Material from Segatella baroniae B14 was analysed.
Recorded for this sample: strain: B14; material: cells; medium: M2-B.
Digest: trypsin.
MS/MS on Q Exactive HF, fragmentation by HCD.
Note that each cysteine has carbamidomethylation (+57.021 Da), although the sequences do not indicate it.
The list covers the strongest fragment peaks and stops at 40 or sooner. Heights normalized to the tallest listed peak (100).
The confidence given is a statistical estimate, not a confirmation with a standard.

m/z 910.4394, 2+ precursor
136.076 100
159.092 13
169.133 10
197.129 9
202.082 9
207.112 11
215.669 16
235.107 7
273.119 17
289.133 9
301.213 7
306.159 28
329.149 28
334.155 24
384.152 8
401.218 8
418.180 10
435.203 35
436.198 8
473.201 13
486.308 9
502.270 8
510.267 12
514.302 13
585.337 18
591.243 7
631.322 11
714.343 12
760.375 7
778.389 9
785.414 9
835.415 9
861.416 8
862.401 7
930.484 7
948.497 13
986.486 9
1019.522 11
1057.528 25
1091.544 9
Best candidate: WFTPVFGLAAESNAYF (confident)
Modified residues: none
Formula: C90H118N18O23
Theoretical neutral mass: 1818.8617 Da
Explained intensity: 66%
Bond coverage: 7 of 15
Taxon: Segatella baroniae
Neutral mass: 1818.864 Da
Order taken from the database: W1-F2, P4-V5, A9-A14, Y15-F16
Identified fragments: {"y2": 329.149, "b2": 334.155, "b3": 435.203, "b5": 631.322, "b6": 778.389, "b7": 835.415, "b8": 948.497, "b6-H2O": 760.375, "b8-H2O": 930.484, "a2": 306.159, "internal PV-CO": 169.133, "internal PV": 197.129, "internal SN": 202.082, "internal AY-CO": 207.112, "internal AY": 235.107, "internal SNA": 273.119, "internal PVFG": 401.218, "internal PVFGL": 514.302, "internal PVFGLA": 585.337, "imm(Y)": 136.076, "imm(W)": 159.092}